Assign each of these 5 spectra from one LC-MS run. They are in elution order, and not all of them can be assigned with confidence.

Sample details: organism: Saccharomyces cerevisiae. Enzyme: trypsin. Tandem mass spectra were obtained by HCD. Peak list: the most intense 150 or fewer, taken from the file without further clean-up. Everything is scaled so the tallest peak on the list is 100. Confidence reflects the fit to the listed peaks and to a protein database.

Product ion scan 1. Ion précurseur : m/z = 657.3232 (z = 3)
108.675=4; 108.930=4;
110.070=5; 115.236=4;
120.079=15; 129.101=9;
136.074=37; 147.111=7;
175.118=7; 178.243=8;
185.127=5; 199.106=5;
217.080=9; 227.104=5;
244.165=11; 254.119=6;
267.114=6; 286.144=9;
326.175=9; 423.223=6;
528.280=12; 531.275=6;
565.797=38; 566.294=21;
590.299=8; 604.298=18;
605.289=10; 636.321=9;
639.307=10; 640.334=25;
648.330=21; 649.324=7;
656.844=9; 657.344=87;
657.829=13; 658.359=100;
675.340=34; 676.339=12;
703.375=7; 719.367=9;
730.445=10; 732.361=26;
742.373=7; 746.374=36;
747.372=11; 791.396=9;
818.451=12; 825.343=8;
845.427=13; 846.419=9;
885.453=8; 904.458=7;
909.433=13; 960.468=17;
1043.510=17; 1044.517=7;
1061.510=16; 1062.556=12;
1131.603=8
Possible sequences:
  REEIFGLDTYAAGS[Formyl]TSPK (35%)
  REEIFGLDTYAAGSTS[Formyl]PK (35%)
  REEIFGLDTYAAGST[Formyl]SPK (15%)
Fragment assignments (top candidate): 120.079: F immonium | 129.101: y1-H2O | 136.074: Y immonium | 147.111: y1 | 217.080: internal DT | 244.165: y2 | 423.223: b7^2 | 528.280: b4 | 531.275: b9^2 | 604.298: y6 | 605.289: y17^3 | 639.307: b11-H2O^2 | 648.330: b11^2 | 675.340: b5 | 676.339: b5 13C | 732.361: b6 | 746.374: y8 | 747.372: y8 13C | 909.433: y9 | 960.468: b8 | 1043.510: b9-H2O | 1044.517: b9-H2O 13C | 1061.510: b9

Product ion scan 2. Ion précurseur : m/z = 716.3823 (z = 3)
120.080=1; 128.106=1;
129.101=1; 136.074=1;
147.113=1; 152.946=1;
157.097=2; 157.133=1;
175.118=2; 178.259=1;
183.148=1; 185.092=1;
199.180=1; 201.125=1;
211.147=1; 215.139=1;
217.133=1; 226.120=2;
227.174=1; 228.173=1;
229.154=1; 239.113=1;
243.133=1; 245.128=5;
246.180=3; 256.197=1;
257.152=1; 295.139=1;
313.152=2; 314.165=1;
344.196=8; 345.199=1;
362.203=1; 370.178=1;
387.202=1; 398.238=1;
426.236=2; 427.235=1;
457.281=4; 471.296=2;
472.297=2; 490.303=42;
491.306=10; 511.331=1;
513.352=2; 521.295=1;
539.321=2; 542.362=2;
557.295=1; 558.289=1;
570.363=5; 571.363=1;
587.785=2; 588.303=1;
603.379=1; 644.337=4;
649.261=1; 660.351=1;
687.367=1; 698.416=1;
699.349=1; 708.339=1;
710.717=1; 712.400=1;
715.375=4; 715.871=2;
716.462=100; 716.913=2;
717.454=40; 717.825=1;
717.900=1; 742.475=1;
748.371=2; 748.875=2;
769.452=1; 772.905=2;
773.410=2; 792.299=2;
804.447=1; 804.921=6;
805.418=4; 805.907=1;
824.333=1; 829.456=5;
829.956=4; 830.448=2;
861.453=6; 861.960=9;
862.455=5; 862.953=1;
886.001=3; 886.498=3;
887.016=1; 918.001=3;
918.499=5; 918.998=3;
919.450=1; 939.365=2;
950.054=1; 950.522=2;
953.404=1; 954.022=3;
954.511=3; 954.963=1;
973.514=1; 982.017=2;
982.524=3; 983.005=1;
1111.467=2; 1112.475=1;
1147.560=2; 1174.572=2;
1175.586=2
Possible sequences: unidentified

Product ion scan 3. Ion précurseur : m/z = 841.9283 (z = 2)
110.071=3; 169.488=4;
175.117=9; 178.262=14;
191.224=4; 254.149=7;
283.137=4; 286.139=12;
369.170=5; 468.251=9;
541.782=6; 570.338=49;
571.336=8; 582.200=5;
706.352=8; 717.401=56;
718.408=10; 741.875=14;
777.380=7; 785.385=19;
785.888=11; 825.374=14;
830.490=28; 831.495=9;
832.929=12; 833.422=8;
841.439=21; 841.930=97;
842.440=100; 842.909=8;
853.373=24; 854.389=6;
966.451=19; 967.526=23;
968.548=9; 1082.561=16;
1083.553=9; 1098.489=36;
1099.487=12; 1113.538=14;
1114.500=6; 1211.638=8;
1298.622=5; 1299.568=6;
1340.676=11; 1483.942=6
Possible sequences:
  ISAAEEDHIFPANLR (99%)
Fragment assignments: 110.071: H immonium | 175.117: y1 | 254.149: b3-H2O | 541.782: y9^2 | 570.338: y5 | 706.352: y12^2 | 717.401: y6 | 718.408: y6 13C | 741.875: y13^2 | 785.385: y14^2 | 785.888: y14^2 13C | 825.374: a8 | 830.490: y7 | 831.495: y7 13C | 832.929: prec-H2O^2 | 841.930: prec^2 | 853.373: b8 | 966.451: b9 | 1082.561: y9 | 1113.538: b10 | 1211.638: y10 | 1340.676: y11

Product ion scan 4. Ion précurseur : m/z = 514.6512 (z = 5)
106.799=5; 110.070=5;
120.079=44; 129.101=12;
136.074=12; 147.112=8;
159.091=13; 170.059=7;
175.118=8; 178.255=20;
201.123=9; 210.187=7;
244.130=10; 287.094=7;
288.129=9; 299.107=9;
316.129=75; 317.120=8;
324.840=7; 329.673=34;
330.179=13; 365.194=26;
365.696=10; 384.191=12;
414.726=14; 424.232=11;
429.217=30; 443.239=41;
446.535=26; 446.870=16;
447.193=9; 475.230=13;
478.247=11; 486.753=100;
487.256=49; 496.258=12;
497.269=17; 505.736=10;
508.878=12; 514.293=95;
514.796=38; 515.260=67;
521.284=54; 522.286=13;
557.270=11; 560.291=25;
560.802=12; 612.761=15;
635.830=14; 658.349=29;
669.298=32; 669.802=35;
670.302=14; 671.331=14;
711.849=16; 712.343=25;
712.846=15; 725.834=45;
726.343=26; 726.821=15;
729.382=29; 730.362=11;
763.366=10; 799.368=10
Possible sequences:
  LKDNHATYQLDLFSGVAHGFAAR plus a calcium ion in place of two protons (+37.947 Da), site not determined (40%)
Fragment assignments: 110.070: H immonium | 120.079: F immonium | 136.074: Y immonium | 175.118: y1 | 244.130: internal SGV | 324.840: y10^3 | 329.673: y6^2 | 365.194: y7^2 | 365.696: y7^2 13C | 414.726: y8^2 | 443.239: y9^2 | 446.535: b11^3 | 446.870: b11^3 13C | 478.247: y10-NH3^2 | 486.753: y10^2 | 487.256: y10^2 13C | 521.284: y5 | 522.286: y5 13C | 560.291: y11^2 | 658.349: y6 | 669.298: b11^2 | 669.802: b11^2 13C | 670.302: b11^2 13C2 | 712.343: y7-NH3 | 725.834: b12^2 | 729.382: y7 | 799.368: b13^2

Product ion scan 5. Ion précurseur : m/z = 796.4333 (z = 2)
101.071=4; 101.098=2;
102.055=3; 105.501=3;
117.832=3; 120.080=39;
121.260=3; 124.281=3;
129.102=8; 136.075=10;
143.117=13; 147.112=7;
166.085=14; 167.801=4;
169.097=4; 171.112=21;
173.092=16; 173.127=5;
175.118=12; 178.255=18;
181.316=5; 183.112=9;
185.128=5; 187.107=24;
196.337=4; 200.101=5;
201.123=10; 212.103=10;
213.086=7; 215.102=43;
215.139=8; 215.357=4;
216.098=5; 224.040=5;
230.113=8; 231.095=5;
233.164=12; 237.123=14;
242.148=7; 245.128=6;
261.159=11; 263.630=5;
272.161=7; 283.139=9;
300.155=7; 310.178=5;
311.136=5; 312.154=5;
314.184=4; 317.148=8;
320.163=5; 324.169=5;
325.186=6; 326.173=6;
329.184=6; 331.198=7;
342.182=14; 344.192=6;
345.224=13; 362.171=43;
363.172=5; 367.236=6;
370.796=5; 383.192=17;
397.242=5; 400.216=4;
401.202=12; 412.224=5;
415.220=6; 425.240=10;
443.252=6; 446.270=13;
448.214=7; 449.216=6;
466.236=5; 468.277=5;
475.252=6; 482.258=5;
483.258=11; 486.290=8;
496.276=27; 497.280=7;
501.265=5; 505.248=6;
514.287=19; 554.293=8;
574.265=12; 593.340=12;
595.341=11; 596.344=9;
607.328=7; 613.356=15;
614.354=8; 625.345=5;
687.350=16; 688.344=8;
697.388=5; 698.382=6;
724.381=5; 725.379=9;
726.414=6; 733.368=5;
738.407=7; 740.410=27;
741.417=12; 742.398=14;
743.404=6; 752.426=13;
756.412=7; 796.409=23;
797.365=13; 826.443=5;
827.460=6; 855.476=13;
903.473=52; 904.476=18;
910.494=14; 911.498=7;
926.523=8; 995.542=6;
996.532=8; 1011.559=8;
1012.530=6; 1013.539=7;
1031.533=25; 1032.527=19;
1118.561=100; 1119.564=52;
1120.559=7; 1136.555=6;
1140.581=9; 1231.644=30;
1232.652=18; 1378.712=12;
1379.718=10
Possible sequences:
  AVETLVELASLQTAF (99%)
Fragment assignments: 101.071: Q immonium | 102.055: E immonium | 120.080: F immonium | 143.117: a2 | 166.085: y1 | 171.112: b2 | 237.123: y2 | 272.161: a3 | 300.155: b3 | 320.163: y3-H2O | 329.184: internal SLQ | 383.192: b4-H2O | 400.216: internal ASLQ | 401.202: b4 | 443.252: internal VETL | 448.214: y4-H2O | 466.236: y4 | 486.290: a5 | 496.276: b5-H2O | 497.280: b5-H2O 13C | 514.287: b5 | 595.341: b6-H2O | 596.344: b6-H2O 13C | 613.356: b6 | 614.354: b6 13C | 724.381: b7-H2O | 742.398: b7 | 743.404: b7 13C | 855.476: b8 | 926.523: b9 | 995.542: b10-H2O | 1013.539: b10